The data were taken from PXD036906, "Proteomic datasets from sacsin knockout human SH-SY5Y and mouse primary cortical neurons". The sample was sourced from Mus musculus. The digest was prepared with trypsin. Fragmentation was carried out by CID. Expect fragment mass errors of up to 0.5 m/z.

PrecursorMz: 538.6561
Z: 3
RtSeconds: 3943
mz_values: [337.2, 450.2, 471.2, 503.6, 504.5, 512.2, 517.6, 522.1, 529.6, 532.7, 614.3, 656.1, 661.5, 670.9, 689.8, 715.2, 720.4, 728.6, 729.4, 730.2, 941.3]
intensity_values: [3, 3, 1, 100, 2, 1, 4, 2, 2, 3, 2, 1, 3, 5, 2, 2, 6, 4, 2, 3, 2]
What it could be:
1. (+229.16)-ISSRPEGIASIVR (0.99)
PTMs: a TMT 6/10/11-plex tag on the N-terminus; Calculated monoisotopic mass: 1612.9463 Da; Explained intensity: 16%; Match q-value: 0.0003; Protein's organism: Mus musculus; Observed mass: 1612.946 Da; Order not fixed by the main ion series: I1-R4, P5-E6, G7-S10
Annotated peaks: b4++ 337.2, b6++ 450.2, precursor-H2O+++ 532.7, b10++ 614.3, b11++ 670.9, y7 715.2, b12++ 720.4, y9 941.3